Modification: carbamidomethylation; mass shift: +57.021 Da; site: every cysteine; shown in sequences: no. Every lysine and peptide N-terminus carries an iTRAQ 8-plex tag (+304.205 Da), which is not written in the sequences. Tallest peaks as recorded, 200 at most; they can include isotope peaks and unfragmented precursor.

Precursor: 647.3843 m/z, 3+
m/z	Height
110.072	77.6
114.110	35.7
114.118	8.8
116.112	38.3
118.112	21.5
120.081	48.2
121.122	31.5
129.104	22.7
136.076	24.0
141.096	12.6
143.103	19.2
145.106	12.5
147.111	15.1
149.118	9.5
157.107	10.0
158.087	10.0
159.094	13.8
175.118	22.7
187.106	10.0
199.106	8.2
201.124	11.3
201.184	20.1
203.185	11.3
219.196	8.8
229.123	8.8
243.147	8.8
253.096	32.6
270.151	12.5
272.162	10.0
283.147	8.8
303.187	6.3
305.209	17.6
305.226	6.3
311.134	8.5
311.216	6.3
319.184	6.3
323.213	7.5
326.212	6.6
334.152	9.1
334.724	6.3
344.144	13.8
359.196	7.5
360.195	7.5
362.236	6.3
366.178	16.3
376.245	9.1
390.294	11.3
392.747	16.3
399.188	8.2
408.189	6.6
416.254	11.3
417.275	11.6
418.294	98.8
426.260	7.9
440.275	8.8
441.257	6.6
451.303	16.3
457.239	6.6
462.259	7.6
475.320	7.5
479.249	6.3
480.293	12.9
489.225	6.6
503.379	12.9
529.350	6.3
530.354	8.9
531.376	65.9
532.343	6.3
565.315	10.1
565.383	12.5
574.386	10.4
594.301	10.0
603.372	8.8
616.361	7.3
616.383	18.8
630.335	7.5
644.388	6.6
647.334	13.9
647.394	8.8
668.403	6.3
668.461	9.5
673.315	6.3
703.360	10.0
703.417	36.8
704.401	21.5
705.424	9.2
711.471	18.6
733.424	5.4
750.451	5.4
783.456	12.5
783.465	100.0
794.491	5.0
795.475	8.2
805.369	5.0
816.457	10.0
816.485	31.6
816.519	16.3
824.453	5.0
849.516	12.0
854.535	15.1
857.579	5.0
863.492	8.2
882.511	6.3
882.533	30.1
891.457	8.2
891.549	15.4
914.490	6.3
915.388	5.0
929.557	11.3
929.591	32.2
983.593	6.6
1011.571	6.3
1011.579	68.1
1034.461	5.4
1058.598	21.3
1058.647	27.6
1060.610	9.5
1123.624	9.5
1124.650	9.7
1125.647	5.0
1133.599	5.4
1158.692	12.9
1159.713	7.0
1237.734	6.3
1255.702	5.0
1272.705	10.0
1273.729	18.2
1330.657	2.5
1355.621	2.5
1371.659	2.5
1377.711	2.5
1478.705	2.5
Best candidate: ILHDVELLSSLAVAR (almost certain, 99%)
Theoretical neutral mass: 1939.1409 Da | Error: -5.1 ppm | Observed mass: 1939.131 Da | Residues whose order the peaks leave open: A12-A14
Peak assignments: y1 = 175.118 | y4 = 416.254 | y5 = 529.350 | y6 = 616.383 | y7 = 703.417 | y8 = 816.485 | y9 = 929.591 | y10 = 1058.598 | y12 = 1272.705 | b1 = 418.294 | b2 = 531.376 | b3²⁺ = 334.724 | b4 = 783.465 | b5 = 882.533 | b6 = 1011.579 | b7 = 1124.650 | b8 = 1237.734 | y1-H2O = 157.107 | y12-NH3 = 1255.702 | a1 = 390.294 | a2 = 503.379 | a5 = 854.535 | int DVE = 344.144 | immonium H = 110.072 | intact tag = 305.209 | tag reporter = 114.110 | tag reporter = 114.118 | tag reporter = 116.112 | tag reporter = 118.112 | tag reporter = 121.122 | b7+i = 1125.647

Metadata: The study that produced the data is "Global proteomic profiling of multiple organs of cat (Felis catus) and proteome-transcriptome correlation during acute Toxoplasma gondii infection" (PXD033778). Sample origin: Felis catus. Experimental condition: time: 7 days post-infection. The proteins had been digested by trypsin. Instrument: TripleTOF 5600.